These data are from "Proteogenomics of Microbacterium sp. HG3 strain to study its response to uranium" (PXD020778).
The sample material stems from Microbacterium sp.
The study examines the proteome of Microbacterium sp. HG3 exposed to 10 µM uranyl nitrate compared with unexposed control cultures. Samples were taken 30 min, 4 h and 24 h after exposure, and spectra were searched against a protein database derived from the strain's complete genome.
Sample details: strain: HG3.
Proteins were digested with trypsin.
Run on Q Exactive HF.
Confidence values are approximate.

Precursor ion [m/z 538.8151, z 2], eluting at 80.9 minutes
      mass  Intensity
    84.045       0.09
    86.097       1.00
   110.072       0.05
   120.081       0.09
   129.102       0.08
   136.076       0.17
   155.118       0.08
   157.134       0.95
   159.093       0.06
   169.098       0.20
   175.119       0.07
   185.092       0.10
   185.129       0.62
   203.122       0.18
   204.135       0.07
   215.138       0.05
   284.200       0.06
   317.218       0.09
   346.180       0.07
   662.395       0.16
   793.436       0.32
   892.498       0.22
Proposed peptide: ALVMTLMLGK (very high, 99%)
Chemical formula: C48H89N11O12S2
Calculated monoisotopic mass: 1075.6134 Da
Mass error: +2.1 ppm
Intensity explained: 77%
Backbone bonds with an ion: 5 of 9
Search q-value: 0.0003
Neutral mass: 1075.616 Da
Ion assignments:
mz,ion
204.14,y2
317.22,y3
662.40,y6
793.44,y7
892.50,y8
185.13,b2
284.20,b3
129.10,y1-H2O
157.13,a2
215.14,TL internal
346.18,MTL internal
86.10,imm L/I